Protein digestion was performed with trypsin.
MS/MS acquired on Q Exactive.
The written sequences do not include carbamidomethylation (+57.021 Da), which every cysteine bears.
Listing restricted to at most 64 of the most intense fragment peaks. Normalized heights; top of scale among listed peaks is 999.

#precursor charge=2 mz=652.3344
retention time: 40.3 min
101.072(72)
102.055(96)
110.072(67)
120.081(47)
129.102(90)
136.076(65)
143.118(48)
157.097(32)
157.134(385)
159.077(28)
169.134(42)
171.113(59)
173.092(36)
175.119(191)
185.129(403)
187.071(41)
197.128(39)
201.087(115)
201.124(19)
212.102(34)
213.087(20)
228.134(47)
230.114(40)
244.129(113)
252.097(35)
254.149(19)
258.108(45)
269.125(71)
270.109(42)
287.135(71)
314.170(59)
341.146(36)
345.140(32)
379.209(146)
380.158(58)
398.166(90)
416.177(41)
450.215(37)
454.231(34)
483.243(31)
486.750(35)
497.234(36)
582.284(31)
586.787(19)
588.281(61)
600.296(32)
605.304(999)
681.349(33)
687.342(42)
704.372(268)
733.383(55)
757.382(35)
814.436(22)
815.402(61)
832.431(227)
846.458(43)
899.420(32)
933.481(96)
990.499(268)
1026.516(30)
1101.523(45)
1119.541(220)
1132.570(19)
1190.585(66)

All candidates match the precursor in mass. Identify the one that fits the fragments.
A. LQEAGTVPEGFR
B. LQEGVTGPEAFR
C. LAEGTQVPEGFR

C
Matching the b and y ions to the spectrum gives 7 for A, 3 for B and 12 for C.

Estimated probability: 99%
Interpreted peaks: y(1) at 175.119 | y(3) at 379.209 | y(5) at 605.304 | y(6) at 704.372 | y(7) at 832.431 | y(8) at 933.481 | y(9) at 990.499 | y(10) at 1119.541 | y(11) at 1190.585 | b(2) at 185.129 | b(3) at 314.170 | b(6) at 600.296 | y(5)-NH3 at 588.281 | y(6)-NH3 at 687.342 | y(7)-NH3 at 815.402 | y(9)-H2O++ at 486.750 | y(10)-H2O at 1101.523 | y(11)-H2O++ at 586.787 | b(5)-H2O at 454.231 | b(6)-H2O at 582.284 | a(2) at 157.134 | internal GT at 159.077 | internal VP-CO at 169.134 | internal AE-CO at 173.092 | internal EG at 187.071 | internal VP at 197.128 | internal AE at 201.087 | internal TQ-H2O at 212.102 | internal QV at 228.134 | internal TQ at 230.114 | internal AEG at 258.108 | internal GTQ-H2O at 269.125 | internal GTQ at 287.135 | internal EGTQ at 416.177 | imm(Q) at 101.072 | imm(E) at 102.055 | imm(F) at 120.081